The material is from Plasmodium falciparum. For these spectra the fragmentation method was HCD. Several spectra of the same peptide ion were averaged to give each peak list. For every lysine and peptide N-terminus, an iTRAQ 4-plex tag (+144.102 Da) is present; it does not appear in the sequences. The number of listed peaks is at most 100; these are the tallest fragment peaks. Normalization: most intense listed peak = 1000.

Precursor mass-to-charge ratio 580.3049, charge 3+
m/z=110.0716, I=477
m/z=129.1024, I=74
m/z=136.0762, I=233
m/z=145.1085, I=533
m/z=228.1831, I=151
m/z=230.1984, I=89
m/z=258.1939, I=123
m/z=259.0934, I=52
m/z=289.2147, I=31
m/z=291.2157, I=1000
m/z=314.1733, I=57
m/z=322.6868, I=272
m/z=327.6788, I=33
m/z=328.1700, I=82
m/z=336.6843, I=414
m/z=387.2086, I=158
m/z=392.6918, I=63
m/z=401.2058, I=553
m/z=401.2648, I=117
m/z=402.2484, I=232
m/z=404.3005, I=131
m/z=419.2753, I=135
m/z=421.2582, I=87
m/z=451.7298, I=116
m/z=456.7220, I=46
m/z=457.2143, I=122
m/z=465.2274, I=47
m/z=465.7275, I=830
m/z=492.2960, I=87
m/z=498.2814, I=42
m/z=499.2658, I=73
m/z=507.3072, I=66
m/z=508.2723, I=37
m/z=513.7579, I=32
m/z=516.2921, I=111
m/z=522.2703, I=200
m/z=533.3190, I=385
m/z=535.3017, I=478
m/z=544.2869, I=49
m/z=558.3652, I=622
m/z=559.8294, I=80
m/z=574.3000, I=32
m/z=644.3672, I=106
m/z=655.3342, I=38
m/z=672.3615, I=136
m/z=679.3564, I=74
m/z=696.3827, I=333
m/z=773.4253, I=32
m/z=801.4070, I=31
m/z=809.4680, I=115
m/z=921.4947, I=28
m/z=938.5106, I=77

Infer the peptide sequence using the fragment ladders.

The precursor's neutral mass is 1737.893 Da, given m/z 580.3049 and charge 3+.

For the y series, read from the C-terminus and start from water plus a proton (19.018):
y1 291.2157: +272.1979 = K(+144.10)
y2 419.2753: +128.0596 = Q
y3 533.3190: +114.0437 = N
y4 696.3827: +163.0637 = Y
y5 809.4680: +113.0853 = L/I
y6 938.5106: +129.0426 = E
Intact peptide (MH+) less the final y ion: 800.39 = a gap that this step does not resolve

We read the b series from the N-terminus, starting from a proton (1.007):
b1 258.1939: +257.1866 = L/I with the terminal +144.10
b2 421.2582: +163.0643 = Y
b3 535.3017: +114.0435 = N
b4 672.3615: +137.0598 = H
b5 801.4070: +129.0455 = E

The match is IYNHEELYNQK (calculated mass 1737.893 Da). Note that the steps do not separate L from I.

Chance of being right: 0.99
Interpreted peaks:
immonium H: 110.0716
immonium Y: 136.0762
whole tag: 145.1085
a1: 230.1984
b1: 258.1939
int EE: 259.0934
y1: 291.2157
b4-H2O(2+): 327.6788
b4-NH3(2+): 328.1700
b4(2+): 336.6843
b5-NH3(2+): 392.6918
b5(2+): 401.2058
y2-H2O: 401.2648
y2-NH3: 402.2484
y2: 419.2753
b2: 421.2582
b6-H2O(2+): 456.7220
b6-NH3(2+): 457.2143
b6(2+): 465.7275
a3: 507.3072
b7-NH3(2+): 513.7579
y3-NH3: 516.2921
b7(2+): 522.2703
y3: 533.3190
b3: 535.3017
prec-H2O(3+): 574.3000
a4: 644.3672
b4-NH3: 655.3342
b4: 672.3615
y4-NH3: 679.3564
y4: 696.3827
b5: 801.4070
y5: 809.4680
y6: 938.5106